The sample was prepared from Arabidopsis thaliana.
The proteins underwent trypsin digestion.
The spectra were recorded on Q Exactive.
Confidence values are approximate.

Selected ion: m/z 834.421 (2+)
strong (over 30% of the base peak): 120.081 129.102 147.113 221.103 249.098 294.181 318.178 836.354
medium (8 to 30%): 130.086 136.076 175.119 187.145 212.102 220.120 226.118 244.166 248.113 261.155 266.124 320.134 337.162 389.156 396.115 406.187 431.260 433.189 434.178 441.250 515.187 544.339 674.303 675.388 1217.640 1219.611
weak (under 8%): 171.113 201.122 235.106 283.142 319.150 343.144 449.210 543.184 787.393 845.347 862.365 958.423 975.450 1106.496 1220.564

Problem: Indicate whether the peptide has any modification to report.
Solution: The answer is no.

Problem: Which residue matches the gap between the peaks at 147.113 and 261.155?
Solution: The spacing comes out at 114.042. That corresponds to asparagine (N), residue mass 114.043.

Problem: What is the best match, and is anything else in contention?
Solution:
1. QHANPNMSIMLIGNK (near certain, 99%)

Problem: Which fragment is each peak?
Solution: y1-H2O 129.102, y1-NH3 130.086, y1 147.113, int. IG 171.113, int. SI 201.122, int. NP 212.102, b2-H2O 248.113, b2-NH3 249.098, y2 261.155, b2 266.124, int. ANP 283.142, y3 318.178, b3-H2O 319.150, b3-NH3 320.134, b3 337.162, int. PNM 343.144, y4 431.260, b4-H2O 433.189, b4-NH3 434.178, y5 544.339, int. PNMSIM 674.303, y6 675.388, b8-H2O 862.365, b9-H2O 975.450, b10-H2O 1106.496, y11 1217.640, b11-NH3 1220.564

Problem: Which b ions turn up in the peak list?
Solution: b2 and b3.

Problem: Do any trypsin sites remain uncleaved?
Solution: No missed cleavages.

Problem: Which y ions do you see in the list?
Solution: y1, y2, y3, y4, y5, y6 and y11.

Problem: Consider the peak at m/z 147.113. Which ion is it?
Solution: m/z 147.113 = y1; the last residue (K), charge 1+.